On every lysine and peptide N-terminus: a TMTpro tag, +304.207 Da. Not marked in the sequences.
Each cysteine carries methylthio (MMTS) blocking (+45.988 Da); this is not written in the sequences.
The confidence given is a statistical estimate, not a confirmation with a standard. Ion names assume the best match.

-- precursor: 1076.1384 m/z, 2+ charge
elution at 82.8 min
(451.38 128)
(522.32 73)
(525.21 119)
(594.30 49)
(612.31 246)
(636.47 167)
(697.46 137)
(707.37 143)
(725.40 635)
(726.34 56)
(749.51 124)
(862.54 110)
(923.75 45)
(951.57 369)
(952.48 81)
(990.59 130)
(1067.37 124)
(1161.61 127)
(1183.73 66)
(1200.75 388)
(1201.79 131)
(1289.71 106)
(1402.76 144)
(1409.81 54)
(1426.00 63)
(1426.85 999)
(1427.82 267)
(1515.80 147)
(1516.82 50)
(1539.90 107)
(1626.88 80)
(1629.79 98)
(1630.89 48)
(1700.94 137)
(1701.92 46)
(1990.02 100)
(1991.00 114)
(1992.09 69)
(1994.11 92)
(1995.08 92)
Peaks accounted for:
451.38 → y1 +K
522.32 → y2 +A
636.47 → y3 +N
749.51 → y4 +L
862.54 → y5 +L
990.59 → y6 +Q
1200.75 → y8 +PI
1426.85 → y10 +PE
1539.90 → y11 +L
1626.88 → y12 +S
525.21 → b2 +GY
612.31 → b3 +S
725.40 → b4 +L
951.57 → b6 +PE
1161.61 → b8 +PI
1289.71 → b9 +Q
1402.76 → b10 +L
1515.80 → b11 +L
1629.79 → b12 +N
1700.94 → b13 +A
1183.73 → y8-NH3
1409.81 → y10-NH3
594.30 → b3-H2O
707.37 → b4-H2O
697.46 → a4
1067.37 → parent-H2O²⁺
726.34 → b4 isotope
952.48 → b6 isotope
1201.79 → y8 isotope
1427.82 → y10 isotope
1516.82 → b11 isotope
1630.89 → b12 isotope
1701.92 → b13 isotope
Assignment: GYSLPEPIQLLNAK
Confidence: confident
Modified residues: only the fixed ones; Chemical formula: C87[13C]14H165N19[15N]4O27; Precursor mass error: +1.2 ppm; Intensity explained: 91%; Bond coverage: 10 of 13; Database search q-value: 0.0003; From protein: Bifunctional ligase/repressor BirA (birA, P06709); Protein positions: 57-70; Protein's organism: Escherichia coli; Neutral mass: 2150.262 Da; Stretches of unproven order: G1-Y2, P5-E6, P7-I8

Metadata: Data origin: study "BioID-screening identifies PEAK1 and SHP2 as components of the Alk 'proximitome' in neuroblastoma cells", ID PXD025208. Species sampled: Homo sapiens. The sample: strain: neuroblastoma cell line expressing inducible ALK-BirA*; material: cells; extract: streptavidin pull-down of biotinylated proteins. Digestion: trypsin. Mass spectrometer Orbitrap Fusion Lumos, fragmentation CID. Low-resolution MS/MS; allow 0.5 m/z on fragment masses.